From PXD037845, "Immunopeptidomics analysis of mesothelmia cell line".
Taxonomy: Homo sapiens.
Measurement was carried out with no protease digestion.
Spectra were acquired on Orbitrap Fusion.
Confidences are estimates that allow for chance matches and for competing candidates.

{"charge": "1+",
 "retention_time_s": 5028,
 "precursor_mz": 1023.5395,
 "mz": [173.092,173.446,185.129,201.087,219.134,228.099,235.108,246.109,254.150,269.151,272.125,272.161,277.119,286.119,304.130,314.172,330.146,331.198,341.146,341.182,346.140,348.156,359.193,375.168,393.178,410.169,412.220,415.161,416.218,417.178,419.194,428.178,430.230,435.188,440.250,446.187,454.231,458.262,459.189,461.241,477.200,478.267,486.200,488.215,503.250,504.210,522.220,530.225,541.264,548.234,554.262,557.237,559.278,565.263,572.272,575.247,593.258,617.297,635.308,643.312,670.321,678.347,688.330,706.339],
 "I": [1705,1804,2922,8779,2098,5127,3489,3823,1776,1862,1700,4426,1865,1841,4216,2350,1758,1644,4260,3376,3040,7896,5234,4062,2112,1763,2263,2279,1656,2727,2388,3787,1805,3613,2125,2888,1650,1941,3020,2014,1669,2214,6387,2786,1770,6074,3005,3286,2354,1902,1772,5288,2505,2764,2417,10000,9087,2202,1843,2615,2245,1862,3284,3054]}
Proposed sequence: AEFSSALVSI (99%)
PTMs: none
Theoretical neutral mass: 1022.5284 Da
Matched intensity: 43%
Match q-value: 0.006
From protein: Vacuolar protein sorting-associated protein 52 homolog (VPS52, Q8N1B4)
Protein positions: 514-523
Protein's organism: Homo sapiens
Measured neutral mass: 1022.532 Da
Annotation: a2 at 173.092; b2 at 201.087; y2 at 219.134; internal-SSA-H2O at 228.099; internal-SSA at 246.109; internal-SAL-H2O at 254.150; internal-SAL at 272.161; b3 at 348.156; internal-SSAL at 359.193; internal-FSSA at 393.178; b4 at 435.188; b5-H2O at 504.210; b5 at 522.220; a6 at 565.263; b6-H2O at 575.247; b6 at 593.258; a7 at 678.347; b7-H2O at 688.330; b7 at 706.339